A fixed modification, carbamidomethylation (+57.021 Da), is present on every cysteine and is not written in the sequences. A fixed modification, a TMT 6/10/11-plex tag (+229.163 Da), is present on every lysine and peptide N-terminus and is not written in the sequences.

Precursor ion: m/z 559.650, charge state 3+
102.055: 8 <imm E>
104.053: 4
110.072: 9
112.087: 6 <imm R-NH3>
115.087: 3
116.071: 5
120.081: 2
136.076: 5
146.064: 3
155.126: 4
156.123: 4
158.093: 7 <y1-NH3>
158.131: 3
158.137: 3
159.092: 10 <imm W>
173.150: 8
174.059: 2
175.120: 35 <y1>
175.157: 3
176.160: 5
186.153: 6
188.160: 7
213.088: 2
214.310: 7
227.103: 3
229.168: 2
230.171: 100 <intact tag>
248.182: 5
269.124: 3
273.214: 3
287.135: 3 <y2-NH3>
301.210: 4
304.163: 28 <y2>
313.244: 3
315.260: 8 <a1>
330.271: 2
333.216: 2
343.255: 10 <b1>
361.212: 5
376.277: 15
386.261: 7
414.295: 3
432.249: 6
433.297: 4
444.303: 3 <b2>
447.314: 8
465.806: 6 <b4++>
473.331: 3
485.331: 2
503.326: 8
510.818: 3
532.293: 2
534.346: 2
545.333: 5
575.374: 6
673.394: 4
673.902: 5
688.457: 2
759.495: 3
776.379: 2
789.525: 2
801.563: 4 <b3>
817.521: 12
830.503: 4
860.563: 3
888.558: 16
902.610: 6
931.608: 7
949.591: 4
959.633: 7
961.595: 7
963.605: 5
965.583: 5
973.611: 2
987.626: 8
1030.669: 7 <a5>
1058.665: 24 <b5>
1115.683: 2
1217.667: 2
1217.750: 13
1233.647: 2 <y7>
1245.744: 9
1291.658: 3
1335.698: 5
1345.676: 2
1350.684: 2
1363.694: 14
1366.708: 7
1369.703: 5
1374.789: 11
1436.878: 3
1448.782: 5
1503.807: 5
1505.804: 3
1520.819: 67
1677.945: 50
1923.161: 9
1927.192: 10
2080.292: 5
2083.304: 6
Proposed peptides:
* LTKEQWEER 99%
PTMs: only the fixed ones
Theoretical neutral mass: 1675.9299 Da
Intensity explained: 33%
Cleavages seen: 7 of 8
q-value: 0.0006
Species: Homo sapiens
Precursor neutral mass: 1675.928 Da
Residues whose order the peaks leave open: W6-E7

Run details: Species of origin: Homo sapiens. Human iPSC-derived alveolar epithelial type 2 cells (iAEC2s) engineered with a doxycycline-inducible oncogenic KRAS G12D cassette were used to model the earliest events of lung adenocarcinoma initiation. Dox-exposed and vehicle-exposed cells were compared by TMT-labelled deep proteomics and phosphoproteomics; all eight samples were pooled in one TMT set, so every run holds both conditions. Experimental condition: strain: iPSC line with NKX2-1 GFP and SFTPC tdTomato reporters; material: iPSC-derived alveolar epithelial type 2 cells; genotype: doxycycline-inducible KRAS G12D in AAVS1; extract: whole proteome; tmt mix: doxycycline vs vehicle. Proteins were cut into peptides with trypsin. Instrument of acquisition: Q Exactive HF-X. Fragment peaks have been charge-reduced to 1+ wherever their charge could be determined.